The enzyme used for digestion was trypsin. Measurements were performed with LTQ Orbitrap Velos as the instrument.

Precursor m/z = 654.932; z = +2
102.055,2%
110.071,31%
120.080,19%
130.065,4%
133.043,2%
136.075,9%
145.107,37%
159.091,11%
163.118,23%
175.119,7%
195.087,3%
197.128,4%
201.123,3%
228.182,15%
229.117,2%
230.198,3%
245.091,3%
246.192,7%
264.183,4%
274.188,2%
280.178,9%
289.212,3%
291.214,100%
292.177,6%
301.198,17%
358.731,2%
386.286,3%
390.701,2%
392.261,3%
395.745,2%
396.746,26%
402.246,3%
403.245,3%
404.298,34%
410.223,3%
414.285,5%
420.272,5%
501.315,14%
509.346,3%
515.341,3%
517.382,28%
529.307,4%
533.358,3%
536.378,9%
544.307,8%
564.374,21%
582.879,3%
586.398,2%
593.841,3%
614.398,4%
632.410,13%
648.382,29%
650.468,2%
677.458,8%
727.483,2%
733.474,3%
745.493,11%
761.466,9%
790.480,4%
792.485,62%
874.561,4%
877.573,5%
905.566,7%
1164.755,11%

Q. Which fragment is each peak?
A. y1 +K[iTRAQ4plex] = 291.21, y2 +L = 404.30, y3 +I = 517.38, y4 +D = 632.41, y5 +L = 745.49, y6++ +K[iTRAQ4plex] = 509.35, b1 +[iTRAQ4plex]-F = 292.18, b2 +K[iTRAQ4plex] = 564.37, b3 +L = 677.46, b4 +D = 792.49, b4++ = 396.75, b5 +I = 905.57, y1-NH3 = 274.19, y2-H2O = 386.29, y4-H2O = 614.40, y5-H2O = 727.48, b6-NH3++ = 501.32, a1 = 264.18, a2 = 536.38, a5 = 877.57, int LD-CO = 201.12, int LD = 229.12, imm. F = 120.08, intact tag = 145.11

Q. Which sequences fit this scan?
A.
1) [iTRAQ4plex]-FK[iTRAQ4plex]LDILK[iTRAQ4plex] (almost certain, 99%)